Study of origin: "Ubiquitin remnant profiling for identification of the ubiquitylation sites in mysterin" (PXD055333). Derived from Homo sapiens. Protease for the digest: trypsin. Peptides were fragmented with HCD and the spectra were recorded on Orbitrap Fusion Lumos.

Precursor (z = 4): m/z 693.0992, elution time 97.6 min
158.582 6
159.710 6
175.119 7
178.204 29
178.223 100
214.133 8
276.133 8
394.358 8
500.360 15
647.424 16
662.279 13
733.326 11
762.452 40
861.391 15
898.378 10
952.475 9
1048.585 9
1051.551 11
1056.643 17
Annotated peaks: y1 (175.12) | y4 (500.36) | y5 (647.42) | y6 (762.45)
Possible peptides: {"LTGGSFTMK[GG]YHDMPDVIDFLVLR": "uncertain, 60%"}
Precursor neutral mass: 2768.368 Da